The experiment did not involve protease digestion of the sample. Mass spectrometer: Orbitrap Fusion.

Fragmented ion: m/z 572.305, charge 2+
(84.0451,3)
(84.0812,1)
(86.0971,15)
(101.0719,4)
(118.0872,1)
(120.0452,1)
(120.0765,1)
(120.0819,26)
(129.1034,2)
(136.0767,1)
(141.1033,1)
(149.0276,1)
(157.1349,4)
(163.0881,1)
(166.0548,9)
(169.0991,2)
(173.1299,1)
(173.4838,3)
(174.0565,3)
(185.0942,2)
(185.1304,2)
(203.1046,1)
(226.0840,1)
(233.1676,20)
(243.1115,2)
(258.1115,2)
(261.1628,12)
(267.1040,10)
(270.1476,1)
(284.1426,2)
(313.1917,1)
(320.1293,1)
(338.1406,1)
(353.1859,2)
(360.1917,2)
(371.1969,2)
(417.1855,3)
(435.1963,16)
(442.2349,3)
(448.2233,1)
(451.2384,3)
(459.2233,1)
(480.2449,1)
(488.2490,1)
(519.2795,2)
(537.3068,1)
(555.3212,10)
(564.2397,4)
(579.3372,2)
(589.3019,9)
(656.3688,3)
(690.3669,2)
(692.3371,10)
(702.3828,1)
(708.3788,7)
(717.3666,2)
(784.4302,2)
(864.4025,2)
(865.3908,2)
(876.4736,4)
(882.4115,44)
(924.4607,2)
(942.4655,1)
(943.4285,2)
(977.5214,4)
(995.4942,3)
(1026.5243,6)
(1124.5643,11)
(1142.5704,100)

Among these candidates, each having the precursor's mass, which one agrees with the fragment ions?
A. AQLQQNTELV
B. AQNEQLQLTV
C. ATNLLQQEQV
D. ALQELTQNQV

It's D: ALQELTQNQV. Matching the b and y ions to the spectrum gives 3 for A, 2 for B, 2 for C and 12 for D.

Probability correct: 99%
Matched peaks:
84.0451 immonium E-18
86.0971 immonium L/I
101.0719 immonium Q
118.0872 y1
157.1349 a2
185.1304 b2
313.1917 b3
360.1917 y3
442.2349 b4
488.2490 y4
537.3068 b5-18
555.3212 b5
589.3019 y5
656.3688 b6
702.3828 y6
784.4302 b7
942.4655 y8-17
1026.5243 b9